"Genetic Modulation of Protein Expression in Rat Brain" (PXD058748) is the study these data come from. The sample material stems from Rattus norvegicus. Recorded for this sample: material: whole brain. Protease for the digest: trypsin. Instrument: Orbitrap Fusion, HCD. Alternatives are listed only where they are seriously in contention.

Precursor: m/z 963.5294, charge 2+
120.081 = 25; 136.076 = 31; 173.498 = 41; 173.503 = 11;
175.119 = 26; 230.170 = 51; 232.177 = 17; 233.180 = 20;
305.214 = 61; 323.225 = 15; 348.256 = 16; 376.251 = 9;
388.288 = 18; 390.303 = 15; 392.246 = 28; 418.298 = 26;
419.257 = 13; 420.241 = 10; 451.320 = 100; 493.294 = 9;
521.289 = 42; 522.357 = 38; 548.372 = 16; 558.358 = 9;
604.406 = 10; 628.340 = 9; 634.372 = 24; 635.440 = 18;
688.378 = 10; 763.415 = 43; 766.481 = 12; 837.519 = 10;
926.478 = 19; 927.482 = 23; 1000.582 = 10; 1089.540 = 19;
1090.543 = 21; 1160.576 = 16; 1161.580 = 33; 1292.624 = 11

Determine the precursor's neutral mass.
1925.044 Da. Working: subtract the proton mass 1.00728 from the m/z, then multiply by 2.

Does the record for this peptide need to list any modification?
Yes, this peptide carries a TMTpro tag on the N-terminus and a TMTpro tag on K11.

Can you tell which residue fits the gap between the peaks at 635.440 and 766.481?
A residue mass of 131.040, that of methionine (M), matches the observed gap of 131.041.

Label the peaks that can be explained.
451.320  y1+
522.357  y2+
635.440  y3+
766.481  y4+
837.519  y5+
1000.582  y6+
392.246  b1+
521.289  b2+
634.372  b3+
763.415  b4+
926.478  b5+
1089.540  b6+
1160.576  b7+
493.294  a2+
136.076  Imm-Y
305.214  cleaved tag
1090.543  b6+ isotope

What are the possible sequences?
(+304.21)-SEIEYYAMLAK(+304.21)
Confidence: 99%

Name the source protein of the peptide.
Large ribosomal subunit protein eL30 (Rpl30, P62890), residues 58 to 68; the same sequence is also encoded elsewhere (other genes: 1).

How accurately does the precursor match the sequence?
The calculated m/z comes out at 963.5305, for an error of -1.2 ppm.

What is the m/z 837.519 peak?
Peak m/z 837.519 -> y5+: the last 5 residues (AMLAK), charge 1+.